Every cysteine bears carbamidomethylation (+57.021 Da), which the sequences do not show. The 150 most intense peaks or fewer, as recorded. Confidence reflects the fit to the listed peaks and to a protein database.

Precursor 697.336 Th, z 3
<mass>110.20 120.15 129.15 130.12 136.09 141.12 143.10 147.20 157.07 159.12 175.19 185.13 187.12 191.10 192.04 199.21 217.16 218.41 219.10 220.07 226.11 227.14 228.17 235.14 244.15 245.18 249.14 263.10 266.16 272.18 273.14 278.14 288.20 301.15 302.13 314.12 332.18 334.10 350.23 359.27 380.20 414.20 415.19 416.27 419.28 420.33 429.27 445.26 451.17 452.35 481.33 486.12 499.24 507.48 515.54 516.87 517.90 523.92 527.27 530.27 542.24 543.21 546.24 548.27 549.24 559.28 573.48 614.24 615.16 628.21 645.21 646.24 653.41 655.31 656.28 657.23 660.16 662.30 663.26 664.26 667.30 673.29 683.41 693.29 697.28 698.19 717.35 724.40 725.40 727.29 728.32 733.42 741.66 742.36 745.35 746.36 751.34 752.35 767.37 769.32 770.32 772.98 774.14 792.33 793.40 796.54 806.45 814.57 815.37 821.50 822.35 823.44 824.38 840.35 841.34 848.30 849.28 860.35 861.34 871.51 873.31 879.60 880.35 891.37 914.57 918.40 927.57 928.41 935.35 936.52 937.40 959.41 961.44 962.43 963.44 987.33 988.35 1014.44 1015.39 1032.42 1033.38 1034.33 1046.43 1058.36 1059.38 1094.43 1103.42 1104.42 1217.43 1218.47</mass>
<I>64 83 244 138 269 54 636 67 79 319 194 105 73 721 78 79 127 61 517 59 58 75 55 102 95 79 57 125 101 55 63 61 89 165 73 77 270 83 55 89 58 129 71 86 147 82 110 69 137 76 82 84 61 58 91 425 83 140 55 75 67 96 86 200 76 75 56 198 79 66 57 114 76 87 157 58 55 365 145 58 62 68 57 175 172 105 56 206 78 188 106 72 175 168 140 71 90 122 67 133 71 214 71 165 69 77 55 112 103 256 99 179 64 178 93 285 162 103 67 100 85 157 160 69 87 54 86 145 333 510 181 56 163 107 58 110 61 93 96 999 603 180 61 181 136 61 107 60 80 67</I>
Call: SMILYHQNAPSWNEMLR - very high
Modified residues: none | Elemental formula: C92H140N26O26S2 | Intensity explained: 42% | Backbone bonds with an ion: 14 of 16 | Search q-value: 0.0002 | Protein's organism: Drosophila melanogaster | Order not fixed by the main ion series: S1-M2, Y5-H6
Explained peaks:
136.09,Imm-Y
159.12,Imm-W
175.19,y1
191.10,a2
219.10,b2
288.20,y2
314.12,b3-H2O
332.18,b3
419.28,y3
445.26,b4
516.87,y8(2+)
548.27,y4
549.24,y4 M+1
662.30,y5
663.26,y5 M+1
673.29,y11(2+)
727.29,b6-H2O
728.32,b6-H2O M+1
745.35,b6
746.36,b6 M+1
823.44,y13(2+)
848.30,y6
849.28,y6 M+1
873.31,b7
918.40,y7-NH3
935.35,y7
936.52,y15(2+)
987.33,b8
988.35,b8 M+1
1032.42,y8
1033.38,y8 M+1
1058.36,b9
1059.38,b9 M+1
1103.42,y9
1104.42,y9 M+1
1217.43,y10
1218.47,y10 M+1

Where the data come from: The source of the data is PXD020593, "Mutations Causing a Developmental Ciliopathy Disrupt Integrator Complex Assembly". Species in the dataset: Drosophila melanogaster and Homo sapiens. Cleavage enzyme: trypsin. Tandem mass spectra were obtained on Orbitrap Fusion. The fragment scans are low resolution (about ±0.5 m/z).